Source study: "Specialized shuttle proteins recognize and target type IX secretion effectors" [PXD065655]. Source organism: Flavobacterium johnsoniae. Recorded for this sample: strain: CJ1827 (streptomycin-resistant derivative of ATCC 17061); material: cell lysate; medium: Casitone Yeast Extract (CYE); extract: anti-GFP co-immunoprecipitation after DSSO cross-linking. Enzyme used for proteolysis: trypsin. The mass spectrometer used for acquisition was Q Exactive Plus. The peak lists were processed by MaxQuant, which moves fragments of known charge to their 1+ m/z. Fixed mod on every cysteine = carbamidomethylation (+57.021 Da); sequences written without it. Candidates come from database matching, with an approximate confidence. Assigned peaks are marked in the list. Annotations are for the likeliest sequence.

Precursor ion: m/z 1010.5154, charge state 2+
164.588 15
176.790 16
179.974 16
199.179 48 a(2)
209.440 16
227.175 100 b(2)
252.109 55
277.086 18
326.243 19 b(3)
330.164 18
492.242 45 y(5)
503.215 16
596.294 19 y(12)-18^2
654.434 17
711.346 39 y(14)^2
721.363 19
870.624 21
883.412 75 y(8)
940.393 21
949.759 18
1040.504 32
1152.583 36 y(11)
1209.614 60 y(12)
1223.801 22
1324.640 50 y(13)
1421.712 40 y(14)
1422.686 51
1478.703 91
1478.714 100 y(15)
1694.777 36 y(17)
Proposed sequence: LLVSEGPN[Deamidated]GLGVYDINSGSK
Match probability: 0.85
PTMs: deamidation on N8 | Formula: C88H142N22O32 | Theoretical neutral mass: 2019.0161 Da | Matched intensity: 59% | Cleavages seen: 9 of 19 | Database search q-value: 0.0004 | Protein: LVIVD repeat protein (Fjoh_2960, A5FFN4) | Protein's organism: Flavobacterium johnsoniae